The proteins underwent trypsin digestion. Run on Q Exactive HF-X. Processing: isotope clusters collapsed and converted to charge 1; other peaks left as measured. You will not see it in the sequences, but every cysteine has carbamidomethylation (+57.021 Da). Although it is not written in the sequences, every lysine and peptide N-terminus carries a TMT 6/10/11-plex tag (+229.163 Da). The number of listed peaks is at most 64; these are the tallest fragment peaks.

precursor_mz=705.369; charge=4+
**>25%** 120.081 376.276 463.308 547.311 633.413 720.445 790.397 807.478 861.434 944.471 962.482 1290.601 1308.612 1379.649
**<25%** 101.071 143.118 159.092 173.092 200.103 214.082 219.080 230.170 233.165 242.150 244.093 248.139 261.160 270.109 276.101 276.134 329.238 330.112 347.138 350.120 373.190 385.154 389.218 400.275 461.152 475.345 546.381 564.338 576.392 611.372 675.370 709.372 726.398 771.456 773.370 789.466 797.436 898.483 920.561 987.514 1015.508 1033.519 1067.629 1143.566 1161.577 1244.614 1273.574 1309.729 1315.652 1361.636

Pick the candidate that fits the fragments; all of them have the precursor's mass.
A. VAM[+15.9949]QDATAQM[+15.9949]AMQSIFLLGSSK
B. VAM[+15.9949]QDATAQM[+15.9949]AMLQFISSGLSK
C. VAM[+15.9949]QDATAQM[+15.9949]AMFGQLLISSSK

B, i.e. VAM[+15.9949]QDATAQM[+15.9949]AMLQFISSGLSK. Series b and y, matched ions: 14 for A, 19 for B and 13 for C.

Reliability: 0.98
Labelled peaks: 101.071 = Q immonium; 120.081 = F immonium; 173.092 = AT internal; 200.103 = AQ internal; 219.080 = AM[+15.9949] internal; 230.170 = cleaved tag; 233.165 = FI-CO internal; 242.150 = LQ internal; 244.093 = QD internal; 248.139 = QF-CO internal; 261.160 = FI internal; 276.101 = M[+15.9949]Q internal; 276.134 = QF internal; 329.238 = b1; 347.138 = AM[+15.9949]Q internal; 350.120 = M[+15.9949]AM internal; 373.190 = MLQ internal; 376.276 = y1; 389.218 = LQF internal; 400.275 = b2; 463.308 = y2; 547.311 = b3; 576.392 = y3; 611.372 = b4-CH4SO; 633.413 = y4; 675.370 = b4; 720.445 = y5; 726.398 = b5-CH4SO; 773.370 = b5-NH3; 789.466 = y6-H2O; 790.397 = b5; 797.436 = b6-CH4SO; 807.478 = y6; 861.434 = b6; 898.483 = b7-CH4SO; 920.561 = y7; 944.471 = b7-H2O; 962.482 = b7; 1015.508 = b8-H2O; 1033.519 = b8; 1067.629 = y8; 1143.566 = b9-H2O; 1161.577 = b9; 1244.614 = b10-CH4SO; 1290.601 = b10-H2O; 1308.612 = b10; 1315.652 = b11-CH4SO; 1361.636 = b11-H2O; 1379.649 = b11